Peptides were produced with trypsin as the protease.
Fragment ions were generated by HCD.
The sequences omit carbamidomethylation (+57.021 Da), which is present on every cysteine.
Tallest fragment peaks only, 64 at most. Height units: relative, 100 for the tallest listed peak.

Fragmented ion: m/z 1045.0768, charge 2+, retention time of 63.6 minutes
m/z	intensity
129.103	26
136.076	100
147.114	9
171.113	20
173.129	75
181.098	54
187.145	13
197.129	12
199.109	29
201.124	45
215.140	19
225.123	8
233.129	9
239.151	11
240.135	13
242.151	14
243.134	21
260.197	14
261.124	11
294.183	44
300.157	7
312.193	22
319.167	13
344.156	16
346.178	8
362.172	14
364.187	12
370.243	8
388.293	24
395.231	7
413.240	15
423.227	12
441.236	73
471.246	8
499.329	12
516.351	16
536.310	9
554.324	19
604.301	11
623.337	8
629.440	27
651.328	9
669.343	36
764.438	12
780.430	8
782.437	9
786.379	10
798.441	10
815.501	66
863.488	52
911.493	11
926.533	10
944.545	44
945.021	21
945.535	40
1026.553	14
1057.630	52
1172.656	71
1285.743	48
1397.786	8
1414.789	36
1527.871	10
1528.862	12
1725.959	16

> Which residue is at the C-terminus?
Lysine (K).

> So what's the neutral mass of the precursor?
2088.139 Da, obtained as 2 × (m/z − 1.00728).

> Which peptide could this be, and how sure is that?
SIYPTLEIDIEGELQKLK (secure, 99%)

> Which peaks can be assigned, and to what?
- 136.076: Y immonium
- 173.129: a2
- 441.236: int. PTLE
- 1172.656: y10
- 815.501: y7
- 181.098: int. PT-H2O
- 1057.630: y9
- 863.488: y15²⁺
- 1285.743: y11
- 201.124: b2
- 944.545: y8
- 294.183: int. PTL-H2O
- 1414.789: y12
- 199.109: int. PT
- 629.440: y5
- 129.103: y1-H2O
- 388.293: y3
- 312.193: int. PTL
- 243.134: int. LE
- 945.021: y16²⁺
- 171.113: int. PT-CO
- 554.324: int. PTLEI
- 215.140: int. TL
- 516.351: y4
- 1725.959: y15
- 242.151: int. LQ
- 362.172: int. YPT
- 260.197: y2
- 187.145: int. TL-CO
- 197.129: int. TL-H2O
- 1528.862: y13 isotope
- 764.438: y13²⁺
- 499.329: y4-NH3
- 364.187: b3
- 261.124: int. YP
- 926.533: y8-H2O
- 1527.871: y13
- 147.114: y1
- 233.129: int. YP-CO
- 346.178: b3-H2O
- 370.243: int. LQK
- 471.246: int. LEID
- 225.123: int. LE-H2O
- 300.157: int. IEG

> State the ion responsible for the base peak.
m/z 136.076 = Y immonium; the immonium ion of tyrosine.

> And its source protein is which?
Adenylosuccinate synthetase isozyme 2 (ADSS2, P30520), residues 204 to 221.

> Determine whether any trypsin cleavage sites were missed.
1: after K16.

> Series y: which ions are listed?
y1, y2, y3, y4, y5, y7, y8, y9, y10, y11, y12, y13, y15 and y16.